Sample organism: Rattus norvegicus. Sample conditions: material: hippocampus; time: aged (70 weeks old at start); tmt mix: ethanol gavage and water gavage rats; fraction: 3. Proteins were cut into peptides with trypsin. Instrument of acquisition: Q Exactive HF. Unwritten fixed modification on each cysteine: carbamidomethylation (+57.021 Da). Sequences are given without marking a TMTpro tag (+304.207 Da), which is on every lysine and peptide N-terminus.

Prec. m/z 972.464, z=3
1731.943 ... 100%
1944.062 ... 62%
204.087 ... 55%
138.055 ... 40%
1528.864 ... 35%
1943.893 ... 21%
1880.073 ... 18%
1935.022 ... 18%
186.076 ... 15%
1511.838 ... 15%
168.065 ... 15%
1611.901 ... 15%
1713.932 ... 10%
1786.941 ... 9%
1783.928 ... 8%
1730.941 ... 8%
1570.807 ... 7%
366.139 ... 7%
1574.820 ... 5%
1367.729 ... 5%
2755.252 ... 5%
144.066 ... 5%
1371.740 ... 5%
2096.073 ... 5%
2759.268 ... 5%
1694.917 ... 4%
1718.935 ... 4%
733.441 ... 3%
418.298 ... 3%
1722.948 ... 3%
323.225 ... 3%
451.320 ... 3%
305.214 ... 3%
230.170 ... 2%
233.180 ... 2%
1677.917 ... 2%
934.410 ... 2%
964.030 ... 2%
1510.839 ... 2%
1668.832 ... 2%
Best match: LSVECANK carrying about 1387 Da of N-glycan of unsettled composition
Reliability: probable
Measured neutral mass: 2914.370 Da
Peak annotations: 138.055 = HexNAc fragment oxonium, 144.066 = HexNAc fragment oxonium, 168.065 = HexNAc-2H2O oxonium, 186.076 = HexNAc-H2O oxonium, 204.087 = HexNAc oxonium, 305.214 = whole tag, 366.139 = HexHexNAc oxonium, 418.298 = b1, 451.320 = y1, 733.441 = b4, 1528.864 = Y0, 1731.943 = Y1, 1935.022 = Y2